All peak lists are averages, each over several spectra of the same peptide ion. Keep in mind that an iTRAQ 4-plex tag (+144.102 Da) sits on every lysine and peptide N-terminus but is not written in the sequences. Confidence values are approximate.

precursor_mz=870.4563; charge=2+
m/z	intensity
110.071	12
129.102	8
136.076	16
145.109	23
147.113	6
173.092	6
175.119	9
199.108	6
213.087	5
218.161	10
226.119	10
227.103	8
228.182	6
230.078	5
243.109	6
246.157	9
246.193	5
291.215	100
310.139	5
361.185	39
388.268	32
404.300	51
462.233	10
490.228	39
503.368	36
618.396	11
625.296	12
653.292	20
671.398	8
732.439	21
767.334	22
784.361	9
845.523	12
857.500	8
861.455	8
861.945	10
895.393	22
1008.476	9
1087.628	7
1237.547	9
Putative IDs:
  TDEYNQINDVIK | 99%
Elemental formula: C70[13C]6H122N18[15N]2O26
Calculated mass: 1738.8981 Da
Explained intensity: 78%
Cleavages seen: 11 of 11
Marked peaks: 136.076: Imm-Y | 145.109: intact tag | 218.161: a1 | 230.078: internal-ND | 243.109: internal-NQ | 246.157: b1 | 291.215: y1 | 361.185: b2 | 404.300: y2 | 462.233: a3 | 490.228: b3 | 503.368: y3 | 618.396: y4 | 625.296: a4 | 653.292: b4 | 732.439: y5 | 767.334: b5 | 845.523: y6 | 861.455: p-H2O^2 | 861.945: p-NH3^2 | 895.393: b6 | 1008.476: b7 | 1087.628: y8 | 1237.547: b9

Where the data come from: Species sampled: Plasmodium falciparum. The fragmentation method was HCD.